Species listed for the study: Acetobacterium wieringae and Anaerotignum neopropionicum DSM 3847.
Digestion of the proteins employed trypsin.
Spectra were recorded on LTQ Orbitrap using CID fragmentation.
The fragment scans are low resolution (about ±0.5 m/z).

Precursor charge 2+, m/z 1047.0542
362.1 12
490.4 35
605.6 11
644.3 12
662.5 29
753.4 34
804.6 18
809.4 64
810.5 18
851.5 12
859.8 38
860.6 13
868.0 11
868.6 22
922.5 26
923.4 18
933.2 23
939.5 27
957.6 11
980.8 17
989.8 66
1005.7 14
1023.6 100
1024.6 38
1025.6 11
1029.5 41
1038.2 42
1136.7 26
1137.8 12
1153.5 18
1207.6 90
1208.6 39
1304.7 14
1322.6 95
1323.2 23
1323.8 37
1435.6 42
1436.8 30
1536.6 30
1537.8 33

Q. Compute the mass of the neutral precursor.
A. The value is 2092.094 Da, the product of (m/z − 1.00728) and 2.

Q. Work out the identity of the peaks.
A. 362.1 is y3 +NTK; 490.4 is y4 +K; 809.4 is y7 +FGD; 922.5 is y8 +L; 1023.6 is y9 +T; 1136.7 is y10 +I; 1207.6 is y11 +A; 1322.6 is y12 +D; 1435.6 is y13 +I; 1536.6 is y14 +T; 804.6 is y15²⁺ +A; 868.6 is y16²⁺ +Q; 933.2 is y17²⁺ +E; 989.8 is y18²⁺ +L; 957.6 is b9; 644.3 is y6-H2O; 1304.7 is y12-H2O; 753.4 is b7-H2O; 939.5 is b9-H2O; 1153.5 is b11-H2O; 1038.2 is precursor-H2O²⁺; 810.5 is y7 M+1; 923.4 is y8 M+1; 1024.6 is y9 M+1; 1137.8 is y10 M+1; 1208.6 is y11 M+1; 1436.8 is y13 M+1; 1537.8 is y14 M+1

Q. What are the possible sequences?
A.
* DLEQATIDAITLFGDKNTK [fairly high]

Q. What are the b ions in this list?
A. b9.

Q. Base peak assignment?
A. Ion y9 is the peak at m/z 1023.6: the last 9 residues (TLFGDKNTK), charge 1+.

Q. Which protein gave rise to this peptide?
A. Type I restriction enzyme endonuclease subunit (FXB42_06660, A0A5D0WQR7, Acetobacterium wieringae), residues 701 to 719.

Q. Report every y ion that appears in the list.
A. y3, y4, y7, y8, y9, y10, y11, y12, y13, y14, y15, y16, y17 and y18.